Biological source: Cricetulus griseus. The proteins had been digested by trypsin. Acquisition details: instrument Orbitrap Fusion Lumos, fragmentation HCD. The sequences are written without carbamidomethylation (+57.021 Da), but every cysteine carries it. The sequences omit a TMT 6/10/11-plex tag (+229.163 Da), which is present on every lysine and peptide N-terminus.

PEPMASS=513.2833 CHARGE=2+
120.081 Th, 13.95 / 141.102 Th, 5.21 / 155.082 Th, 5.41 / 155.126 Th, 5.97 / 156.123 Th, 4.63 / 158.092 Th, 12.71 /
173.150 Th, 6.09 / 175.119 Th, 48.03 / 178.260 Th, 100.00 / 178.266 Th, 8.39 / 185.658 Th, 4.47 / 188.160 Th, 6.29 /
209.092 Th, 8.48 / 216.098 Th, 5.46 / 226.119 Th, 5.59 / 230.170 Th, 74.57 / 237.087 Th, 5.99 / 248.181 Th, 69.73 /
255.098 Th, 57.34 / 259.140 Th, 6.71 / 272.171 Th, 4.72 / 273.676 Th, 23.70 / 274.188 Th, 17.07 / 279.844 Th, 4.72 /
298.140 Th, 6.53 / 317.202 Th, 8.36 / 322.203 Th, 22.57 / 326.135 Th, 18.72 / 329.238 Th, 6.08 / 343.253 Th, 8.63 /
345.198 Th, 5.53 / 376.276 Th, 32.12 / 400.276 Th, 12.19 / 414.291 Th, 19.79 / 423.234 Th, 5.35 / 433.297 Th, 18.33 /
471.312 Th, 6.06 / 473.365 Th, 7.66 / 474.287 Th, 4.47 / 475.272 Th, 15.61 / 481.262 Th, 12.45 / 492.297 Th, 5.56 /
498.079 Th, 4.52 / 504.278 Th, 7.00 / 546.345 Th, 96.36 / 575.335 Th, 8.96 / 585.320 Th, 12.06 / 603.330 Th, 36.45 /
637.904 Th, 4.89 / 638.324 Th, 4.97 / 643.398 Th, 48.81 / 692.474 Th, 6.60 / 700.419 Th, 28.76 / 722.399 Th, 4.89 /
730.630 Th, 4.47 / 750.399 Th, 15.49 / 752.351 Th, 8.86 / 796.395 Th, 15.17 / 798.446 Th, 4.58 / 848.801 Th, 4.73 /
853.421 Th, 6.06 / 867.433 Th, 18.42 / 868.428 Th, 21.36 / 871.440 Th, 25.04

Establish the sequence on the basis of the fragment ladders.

Converting the precursor at m/z 513.2833 (2+) to neutral mass gives 1024.552 Da.

In the y series, reading runs from the C-terminus and begins at water plus a proton (19.018):
y1 175.119: +156.101 = R
y3 423.234: +248.115 = a gap that may be F + T (this step gives no order)
y5 638.324: +215.090 = a gap that may be N + T, or Q + S (this step gives no order)
Step from the last y ion to MH+: 387.24 = a gap that may be A + S, or G + T, after taking off the terminal +229.16 (this step gives no order)

The b-ion series, read from the N-terminus, with a start of 1.007 (one proton):
b1 317.202: +316.195 = S with the terminal +229.16
b3 475.272: +158.070 = a gap that may be A + S, or G + T (this step gives no order)
b4 603.330: +128.058 = Q
b5 750.399: +147.069 = F
Step from the final b ion to the whole peptide (MH+ - H2O): 257.15 = a gap that may be R + T (this step gives no order)

The complement of y 638.324 lies 71.04 from b 317.202: A
The complement of y 638.324 lies 87.03 from b 475.272: S
The complement of y 175.119 lies 101.05 from b 750.399: T

Assigned peptide SASQFTR, theoretical mass 1024.550 Da.

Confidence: near certain, 98%
Assignments:
mz,ion
120.08,imm(F)
158.09,y1-NH3
175.12,y1
230.17,intact tag
259.14,y2-NH3
317.20,b1
423.23,y3
475.27,b3
504.28,p-H2O 2+
575.34,a4
585.32,b4-H2O
603.33,b4
638.32,y5
722.40,a5
750.40,b5